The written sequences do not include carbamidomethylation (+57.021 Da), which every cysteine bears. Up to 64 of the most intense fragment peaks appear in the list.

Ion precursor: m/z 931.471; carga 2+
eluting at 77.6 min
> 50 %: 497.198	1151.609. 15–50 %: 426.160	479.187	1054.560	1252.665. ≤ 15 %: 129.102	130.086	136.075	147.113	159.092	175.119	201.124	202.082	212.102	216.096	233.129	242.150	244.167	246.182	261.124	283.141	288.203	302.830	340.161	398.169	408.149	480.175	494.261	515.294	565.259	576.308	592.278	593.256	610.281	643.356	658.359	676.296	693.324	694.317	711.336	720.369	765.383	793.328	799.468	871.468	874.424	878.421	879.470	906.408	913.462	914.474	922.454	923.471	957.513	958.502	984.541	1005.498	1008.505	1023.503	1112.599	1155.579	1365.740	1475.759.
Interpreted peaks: 147.113 -> y(1) | 246.182 -> y(2) | 658.359 -> y(5) | 957.513 -> y(8) | 1054.560 -> y(9) | 1151.609 -> y(10) | 576.308 -> y(10)²⁺ | 1252.665 -> y(11) | 1365.740 -> y(12) | 426.160 -> b(4) | 497.198 -> b(5) | 610.281 -> b(6) | 711.336 -> b(7) | 129.102 -> y(1)-H2O | 130.086 -> y(1)-NH3 | 408.149 -> b(4)-H2O | 479.187 -> b(5)-H2O | 480.175 -> b(5)-NH3 | 592.278 -> b(6)-H2O | 593.256 -> b(6)-NH3 | 693.324 -> b(7)-H2O | 694.317 -> b(7)-NH3 | 398.169 -> a(4) | 922.454 -> prec-H2O²⁺ | 212.102 -> PN internal | 283.141 -> PNA internal | 340.161 -> GPNA internal | 494.261 -> PPPTT internal | 159.092 -> imm. W
Putative IDs: {"[Acetyl]-DGPNALTPPPTTPEWVK": "very weak, 35%"}

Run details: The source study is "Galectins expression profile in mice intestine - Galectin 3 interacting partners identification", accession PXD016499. The sample originates from Mus musculus. Conditions of this sample: strain: C57BL/6; material: jejunum enterocytes. Protease: trypsin. Peptide fragmentation: HCD.